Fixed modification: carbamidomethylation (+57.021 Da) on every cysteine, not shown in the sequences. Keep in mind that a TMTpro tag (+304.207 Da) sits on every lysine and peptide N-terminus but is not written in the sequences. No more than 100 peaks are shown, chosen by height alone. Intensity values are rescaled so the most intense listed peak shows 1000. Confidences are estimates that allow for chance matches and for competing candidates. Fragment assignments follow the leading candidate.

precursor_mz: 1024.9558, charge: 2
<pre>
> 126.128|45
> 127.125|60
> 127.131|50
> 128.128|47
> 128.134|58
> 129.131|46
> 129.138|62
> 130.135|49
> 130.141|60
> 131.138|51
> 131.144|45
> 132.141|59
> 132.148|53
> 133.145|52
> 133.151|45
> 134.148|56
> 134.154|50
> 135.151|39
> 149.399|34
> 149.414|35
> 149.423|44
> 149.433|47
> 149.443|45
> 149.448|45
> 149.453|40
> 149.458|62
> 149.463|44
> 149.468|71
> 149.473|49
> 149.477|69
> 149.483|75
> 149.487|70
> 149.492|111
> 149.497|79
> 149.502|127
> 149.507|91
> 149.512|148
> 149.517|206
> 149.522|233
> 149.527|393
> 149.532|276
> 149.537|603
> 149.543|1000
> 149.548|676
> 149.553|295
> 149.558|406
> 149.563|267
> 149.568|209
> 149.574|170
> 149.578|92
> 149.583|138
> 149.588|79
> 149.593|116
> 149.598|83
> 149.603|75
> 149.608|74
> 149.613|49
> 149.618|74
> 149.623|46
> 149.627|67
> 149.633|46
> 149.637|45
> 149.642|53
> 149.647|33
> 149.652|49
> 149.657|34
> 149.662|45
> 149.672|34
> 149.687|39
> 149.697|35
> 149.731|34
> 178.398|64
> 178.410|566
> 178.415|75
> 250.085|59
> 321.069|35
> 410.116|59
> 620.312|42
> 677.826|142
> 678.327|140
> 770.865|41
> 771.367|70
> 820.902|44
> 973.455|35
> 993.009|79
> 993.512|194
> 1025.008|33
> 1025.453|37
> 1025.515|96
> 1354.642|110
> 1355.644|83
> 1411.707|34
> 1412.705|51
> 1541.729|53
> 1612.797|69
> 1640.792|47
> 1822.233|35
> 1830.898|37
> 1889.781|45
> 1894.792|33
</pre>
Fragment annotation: {"250.085": "y2+", "410.116": "y3+", "620.312": "b7++", "1354.642": "b8+", "677.826": "b8++", "770.865": "b9++", "126.128": "reporter", "127.125": "reporter", "127.131": "reporter", "128.128": "reporter", "128.134": "reporter", "129.131": "reporter", "129.138": "reporter", "130.135": "reporter", "130.141": "reporter", "131.138": "reporter", "131.144": "reporter", "132.141": "reporter", "132.148": "reporter", "133.145": "reporter", "133.151": "reporter", "134.148": "reporter", "134.154": "reporter", "135.151": "reporter", "678.327": "b8++ iso1", "771.367": "b9++ iso1", "1355.644": "b8+ iso1"}
Match: LYREEEDDWVCCA
Confidence in the match: 40%
Lower-ranked matches: other, probability 60%
Precursor neutral mass: 2047.897 Da

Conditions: The biological source of the sample is Homo sapiens. Sample details: strain: HCT116; material: cell lysate; extract: soluble fraction after 48-58 °C heat gradient; multiplexed treatments: water control, O-acetyl-ADP-ribose, ADP-ribose, nicotinamide, NAD, AMP (1 mM each). Protein cleavage by trypsin. The instrument in this experiment was Orbitrap Fusion Lumos; ions were fragmented by HCD.